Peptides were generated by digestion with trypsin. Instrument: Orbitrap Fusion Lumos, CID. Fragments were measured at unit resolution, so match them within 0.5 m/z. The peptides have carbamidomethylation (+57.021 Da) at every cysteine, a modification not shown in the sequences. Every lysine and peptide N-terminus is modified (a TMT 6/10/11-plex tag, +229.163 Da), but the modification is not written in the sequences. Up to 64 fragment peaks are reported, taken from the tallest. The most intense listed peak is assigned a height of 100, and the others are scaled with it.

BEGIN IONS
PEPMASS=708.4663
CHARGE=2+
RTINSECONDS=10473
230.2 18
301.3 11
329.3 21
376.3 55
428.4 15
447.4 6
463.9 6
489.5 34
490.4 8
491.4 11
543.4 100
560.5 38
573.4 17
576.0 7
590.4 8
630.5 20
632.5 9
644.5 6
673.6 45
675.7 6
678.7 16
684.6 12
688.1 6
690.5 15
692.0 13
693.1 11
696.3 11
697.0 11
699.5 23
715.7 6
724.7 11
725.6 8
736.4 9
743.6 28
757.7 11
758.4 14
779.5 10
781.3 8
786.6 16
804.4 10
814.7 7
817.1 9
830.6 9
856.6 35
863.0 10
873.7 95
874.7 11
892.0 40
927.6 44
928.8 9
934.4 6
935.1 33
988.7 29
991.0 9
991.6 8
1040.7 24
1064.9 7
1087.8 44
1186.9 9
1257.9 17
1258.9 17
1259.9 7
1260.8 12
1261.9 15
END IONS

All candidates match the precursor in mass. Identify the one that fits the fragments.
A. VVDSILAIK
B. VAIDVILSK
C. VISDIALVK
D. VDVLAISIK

A

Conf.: very high, 99%
Peak identities: a1 301.3, b1 329.3, y1 376.3, b2 428.4, y2 489.5, y2 M+1 490.4, b3 543.4, y3 560.5, b4 630.5, y4 673.6, parent-18^2 699.5, a5 715.7, b5 743.6, y5 786.6, b6 856.6, y6 873.7, y6 M+1 874.7, b7 927.6, y7 988.7, b8 1040.7, y8 1087.8